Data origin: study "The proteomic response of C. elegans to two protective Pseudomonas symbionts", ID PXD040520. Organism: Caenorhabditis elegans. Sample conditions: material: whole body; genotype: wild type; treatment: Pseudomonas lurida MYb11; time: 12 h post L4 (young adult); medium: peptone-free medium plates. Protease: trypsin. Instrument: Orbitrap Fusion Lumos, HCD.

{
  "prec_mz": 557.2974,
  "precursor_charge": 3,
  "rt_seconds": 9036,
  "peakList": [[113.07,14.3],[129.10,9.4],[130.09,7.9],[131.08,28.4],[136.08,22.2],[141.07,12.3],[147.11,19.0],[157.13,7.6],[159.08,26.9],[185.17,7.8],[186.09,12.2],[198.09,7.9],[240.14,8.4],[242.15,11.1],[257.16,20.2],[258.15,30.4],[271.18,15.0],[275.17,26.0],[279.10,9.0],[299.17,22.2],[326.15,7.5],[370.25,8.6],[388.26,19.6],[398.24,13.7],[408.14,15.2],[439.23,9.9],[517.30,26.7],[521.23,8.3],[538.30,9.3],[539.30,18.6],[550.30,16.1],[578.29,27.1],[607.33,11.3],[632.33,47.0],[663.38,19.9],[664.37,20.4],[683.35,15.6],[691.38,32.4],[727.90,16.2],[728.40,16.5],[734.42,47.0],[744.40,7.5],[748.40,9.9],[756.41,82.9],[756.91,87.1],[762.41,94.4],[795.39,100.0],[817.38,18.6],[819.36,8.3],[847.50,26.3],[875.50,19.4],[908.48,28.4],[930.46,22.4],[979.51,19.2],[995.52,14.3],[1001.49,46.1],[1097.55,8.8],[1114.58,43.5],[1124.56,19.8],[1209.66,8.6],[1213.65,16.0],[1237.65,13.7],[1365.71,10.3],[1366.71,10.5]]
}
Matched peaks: none
First choice: no peptide assigned
Observed mass: 1668.870 Da